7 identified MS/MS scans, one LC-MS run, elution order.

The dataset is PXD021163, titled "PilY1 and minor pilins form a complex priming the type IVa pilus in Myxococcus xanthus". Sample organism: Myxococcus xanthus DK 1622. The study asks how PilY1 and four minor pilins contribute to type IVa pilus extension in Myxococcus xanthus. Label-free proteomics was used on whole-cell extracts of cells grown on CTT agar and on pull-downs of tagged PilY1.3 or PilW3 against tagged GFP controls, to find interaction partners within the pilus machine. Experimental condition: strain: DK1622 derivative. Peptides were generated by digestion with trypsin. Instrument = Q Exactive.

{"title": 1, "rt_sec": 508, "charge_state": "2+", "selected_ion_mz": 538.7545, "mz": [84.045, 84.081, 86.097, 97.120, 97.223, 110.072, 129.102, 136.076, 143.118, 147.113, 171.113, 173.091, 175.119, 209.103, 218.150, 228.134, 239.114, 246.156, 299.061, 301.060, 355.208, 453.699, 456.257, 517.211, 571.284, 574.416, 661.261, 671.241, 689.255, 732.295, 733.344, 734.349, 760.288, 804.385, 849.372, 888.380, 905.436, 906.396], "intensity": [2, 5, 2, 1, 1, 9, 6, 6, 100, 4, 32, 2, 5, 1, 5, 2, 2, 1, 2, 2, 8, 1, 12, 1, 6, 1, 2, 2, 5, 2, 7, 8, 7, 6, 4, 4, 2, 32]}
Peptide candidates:
  AVGDYDTHAK | firm, 99%
Fragment matches:
K-NH3 immonium: 84.081
H immonium: 110.072
y1-H2O: 129.102
Y immonium: 136.076
a2: 143.118
y1: 147.113
b2: 171.113
int HA: 209.103
y2: 218.150
b3: 228.134
int TH: 239.114
y3: 355.208
y8^2+: 453.699
y4: 456.257
y5: 571.284
y6: 734.349
y7: 849.372
y8-H2O: 888.380
y8: 906.396

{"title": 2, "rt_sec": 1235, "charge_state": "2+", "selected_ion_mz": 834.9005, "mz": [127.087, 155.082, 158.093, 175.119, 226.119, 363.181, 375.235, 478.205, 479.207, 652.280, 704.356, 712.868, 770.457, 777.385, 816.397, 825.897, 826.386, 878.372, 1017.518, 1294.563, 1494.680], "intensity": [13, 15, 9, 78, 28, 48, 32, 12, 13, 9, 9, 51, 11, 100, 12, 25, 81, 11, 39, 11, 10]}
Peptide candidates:
  DEHNRPETSVESLR | good, 90%
Fragment matches:
y1-NH3: 158.093
y1: 175.119
y3: 375.235
b5: 652.280
y12-NH3^2+: 704.356
y12^2+: 712.868
y13^2+: 777.385
p-H2O^2+: 825.897
p-NH3^2+: 826.386
b7: 878.372
y9: 1017.518
b11: 1294.563
b13: 1494.680

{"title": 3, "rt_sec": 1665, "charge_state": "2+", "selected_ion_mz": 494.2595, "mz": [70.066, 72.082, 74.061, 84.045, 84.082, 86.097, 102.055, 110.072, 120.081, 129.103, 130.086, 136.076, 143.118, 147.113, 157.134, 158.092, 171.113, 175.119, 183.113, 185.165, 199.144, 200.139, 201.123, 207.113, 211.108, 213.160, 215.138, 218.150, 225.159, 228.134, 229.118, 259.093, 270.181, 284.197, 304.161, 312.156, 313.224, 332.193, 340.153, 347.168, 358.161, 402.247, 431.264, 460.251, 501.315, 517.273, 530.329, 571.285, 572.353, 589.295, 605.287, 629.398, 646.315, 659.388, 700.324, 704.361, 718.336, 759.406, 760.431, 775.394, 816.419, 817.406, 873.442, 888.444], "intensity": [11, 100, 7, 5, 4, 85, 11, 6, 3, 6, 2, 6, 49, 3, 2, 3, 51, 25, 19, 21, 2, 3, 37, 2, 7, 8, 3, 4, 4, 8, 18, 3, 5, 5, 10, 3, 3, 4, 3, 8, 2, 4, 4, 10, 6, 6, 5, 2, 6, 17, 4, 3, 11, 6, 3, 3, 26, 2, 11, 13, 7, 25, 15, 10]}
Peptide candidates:
  VAVEELGDR | firm, 99%
Fragment matches:
V immonium: 72.082
E-H2O immonium: 84.045
L/I immonium: 86.097
E immonium: 102.055
a2: 143.118
y1-NH3: 158.092
b2: 171.113
y1: 175.119
int VE-CO: 201.123
int VE-H2O: 211.108
int VE: 229.118
int EE: 259.093
b3: 270.181
int VEE-H2O: 340.153
y3: 347.168
int VEE: 358.161
y4: 460.251
y5-H2O: 571.285
y5: 589.295
y6-H2O: 700.324
y6: 718.336
y7: 817.406
y8: 888.444
Another precursor seems to contribute: VIAVVSDER/2 at m/z 494.28, with b2 213.160, b3 284.197, y2 304.161, y5 605.287, y6 704.361, y7 775.394

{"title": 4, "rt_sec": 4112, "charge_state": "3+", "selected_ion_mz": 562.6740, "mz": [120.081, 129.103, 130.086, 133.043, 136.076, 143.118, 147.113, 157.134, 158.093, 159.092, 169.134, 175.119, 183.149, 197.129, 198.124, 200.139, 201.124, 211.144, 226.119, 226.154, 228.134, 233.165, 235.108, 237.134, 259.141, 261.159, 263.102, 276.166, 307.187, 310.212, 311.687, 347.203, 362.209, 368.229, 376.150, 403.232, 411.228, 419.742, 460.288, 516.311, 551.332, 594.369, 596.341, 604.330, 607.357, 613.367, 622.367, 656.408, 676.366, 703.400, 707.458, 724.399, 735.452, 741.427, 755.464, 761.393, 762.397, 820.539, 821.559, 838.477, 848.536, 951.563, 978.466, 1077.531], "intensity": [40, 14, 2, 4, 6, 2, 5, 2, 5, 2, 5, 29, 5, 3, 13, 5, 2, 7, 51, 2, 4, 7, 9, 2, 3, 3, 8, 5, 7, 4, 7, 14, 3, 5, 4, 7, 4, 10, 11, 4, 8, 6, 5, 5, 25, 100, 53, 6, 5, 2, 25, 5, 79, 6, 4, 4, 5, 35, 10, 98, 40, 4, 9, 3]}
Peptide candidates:
  RPTPVALLPQPLVER | firm, 99%
Fragment matches:
y1-NH3: 158.093
int PV-CO: 169.134
y1: 175.119
int LP-CO: 183.149
int PV: 197.129
int PQ-CO: 198.124
int LP: 211.144
int PQ: 226.119
b2-NH3: 237.134
b5^2+: 276.166
y5^2+: 307.187
int PLV: 310.212
b6^2+: 311.687
y6-H2O^2+: 362.209
b7^2+: 368.229
y3: 403.232
y7-NH3^2+: 411.228
y7^2+: 419.742
y4: 516.311
b5: 551.332
a6: 594.369
y5-NH3: 596.341
y5: 613.367
b6: 622.367
a7: 707.458
y6-NH3: 724.399
b7: 735.452
y6: 741.427
a8: 820.539
y7: 838.477
b8: 848.536
y8: 951.563

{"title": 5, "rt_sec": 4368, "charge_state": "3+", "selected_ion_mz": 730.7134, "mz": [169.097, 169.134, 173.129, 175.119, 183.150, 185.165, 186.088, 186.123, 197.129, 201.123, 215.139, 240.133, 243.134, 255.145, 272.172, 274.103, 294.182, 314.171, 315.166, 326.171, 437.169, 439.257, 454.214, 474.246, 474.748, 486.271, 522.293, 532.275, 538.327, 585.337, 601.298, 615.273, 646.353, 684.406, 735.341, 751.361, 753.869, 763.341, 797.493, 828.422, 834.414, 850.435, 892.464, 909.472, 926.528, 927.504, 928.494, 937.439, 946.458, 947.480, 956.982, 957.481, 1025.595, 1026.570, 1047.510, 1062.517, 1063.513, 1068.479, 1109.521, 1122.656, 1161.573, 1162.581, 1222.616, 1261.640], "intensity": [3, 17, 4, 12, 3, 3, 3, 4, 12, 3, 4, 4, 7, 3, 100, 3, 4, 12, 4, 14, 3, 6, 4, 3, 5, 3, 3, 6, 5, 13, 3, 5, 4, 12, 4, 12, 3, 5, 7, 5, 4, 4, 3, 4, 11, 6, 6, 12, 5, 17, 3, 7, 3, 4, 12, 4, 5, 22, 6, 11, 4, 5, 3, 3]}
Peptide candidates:
  GQDDKAPPAGMPVELVVVDPR | firm, 99%
Fragment matches:
int AP: 169.097
int PV-CO: 169.134
y1: 175.119
b2: 186.088
int PV: 197.129
int EL-CO: 215.139
int EL: 243.134
y2-NH3: 255.145
y2: 272.172
int VVD: 314.171
int DKA: 315.166
int PVE: 326.171
int PVEL: 439.257
int PPAGM: 454.214
y4: 486.271
int PVELV: 538.327
y5: 585.337
b6: 615.273
y6: 684.406
b15^2+: 753.869
y7: 797.493
y8: 926.528
b10: 937.439
y9: 1025.595
b11: 1068.479
y10: 1122.656

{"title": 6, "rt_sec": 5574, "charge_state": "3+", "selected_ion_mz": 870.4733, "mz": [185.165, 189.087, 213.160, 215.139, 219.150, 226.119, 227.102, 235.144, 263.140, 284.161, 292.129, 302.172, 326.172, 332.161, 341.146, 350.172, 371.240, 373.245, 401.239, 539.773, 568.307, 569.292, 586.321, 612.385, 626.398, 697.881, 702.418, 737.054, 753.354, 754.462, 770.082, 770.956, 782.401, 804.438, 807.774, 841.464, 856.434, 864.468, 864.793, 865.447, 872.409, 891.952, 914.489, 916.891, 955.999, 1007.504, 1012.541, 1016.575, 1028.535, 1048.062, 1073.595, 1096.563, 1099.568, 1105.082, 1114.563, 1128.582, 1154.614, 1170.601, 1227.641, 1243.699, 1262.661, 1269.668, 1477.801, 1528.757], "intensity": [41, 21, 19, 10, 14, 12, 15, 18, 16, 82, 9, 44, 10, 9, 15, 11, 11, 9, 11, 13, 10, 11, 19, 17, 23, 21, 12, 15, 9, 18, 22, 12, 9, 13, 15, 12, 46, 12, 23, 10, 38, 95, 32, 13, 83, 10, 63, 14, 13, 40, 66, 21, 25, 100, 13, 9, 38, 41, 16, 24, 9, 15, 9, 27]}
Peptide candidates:
  STLVNALKAGMEAYSRLPQGALYR | good, 90%
Fragment matches:
int LV-CO: 185.165
b2: 189.087
int LV: 213.160
int TL: 215.139
int PQ: 226.119
b3-H2O: 284.161
b3: 302.172
a4: 373.245
b4: 401.239
b6-H2O: 568.307
b6-NH3: 569.292
b6: 586.321
y12^2+: 697.881
y21^3+: 770.082
y7: 804.438
y22^3+: 807.774
y15^2+: 856.434
p-H2O^3+: 864.468
p-NH3^3+: 864.793
y16^2+: 891.952
y17^2+: 955.999
y18^2+: 1012.541
y19^2+: 1048.062
y20-NH3^2+: 1096.563
y20^2+: 1105.082
y21^2+: 1154.614
Another precursor seems to contribute: VYSFGIGTNVSDVLLR/2 at m/z 870.47, with b2 263.140, b3 350.172, y6 702.418, y9 1016.575, y10 1073.595, y12 1243.699, y14 1477.801

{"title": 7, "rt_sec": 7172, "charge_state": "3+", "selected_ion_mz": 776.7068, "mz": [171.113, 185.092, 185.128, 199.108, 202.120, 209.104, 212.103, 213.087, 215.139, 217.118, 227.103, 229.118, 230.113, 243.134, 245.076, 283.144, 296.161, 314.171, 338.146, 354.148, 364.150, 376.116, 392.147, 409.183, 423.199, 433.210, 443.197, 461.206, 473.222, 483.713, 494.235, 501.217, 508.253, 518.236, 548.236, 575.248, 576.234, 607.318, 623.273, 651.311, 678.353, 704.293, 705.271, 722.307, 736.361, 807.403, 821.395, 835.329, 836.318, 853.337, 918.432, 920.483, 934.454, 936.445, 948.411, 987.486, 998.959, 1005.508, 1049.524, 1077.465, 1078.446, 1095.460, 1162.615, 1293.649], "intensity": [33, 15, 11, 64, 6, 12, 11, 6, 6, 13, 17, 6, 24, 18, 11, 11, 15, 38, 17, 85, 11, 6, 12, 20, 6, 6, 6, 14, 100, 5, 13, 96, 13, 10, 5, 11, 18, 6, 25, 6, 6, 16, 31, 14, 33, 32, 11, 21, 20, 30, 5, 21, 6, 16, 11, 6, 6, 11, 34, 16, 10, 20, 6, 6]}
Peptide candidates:
  QTTFDEMIELALDVAHAEPTP | good, 90%
Fragment matches:
int VA: 171.113
int LA: 185.128
y2-H2O: 199.108
a2: 202.120
int AH: 209.104
b2-H2O: 212.103
b2-NH3: 213.087
int IE-CO: 215.139
y2: 217.118
int EP: 227.103
int LD: 229.118
b2: 230.113
int IE: 243.134
int DE: 245.076
y3-H2O: 296.161
y3: 314.171
int HAE: 338.146
int TFD: 364.150
int DEM: 376.116
int FDE: 392.147
int AHAE: 409.183
int DVAH: 423.199
b4-NH3: 461.206
b5-H2O: 575.248
b5-NH3: 576.234
y6: 651.311
b6-H2O: 704.293
b6-NH3: 705.271
b7-H2O: 835.329
b7-NH3: 836.318
b7: 853.337
y9-H2O: 918.432
b17-H2O^2+: 934.454
y9: 936.445
b8-H2O: 948.411
b18-H2O^2+: 998.959
y10: 1049.524
b9-NH3: 1078.446
b9: 1095.460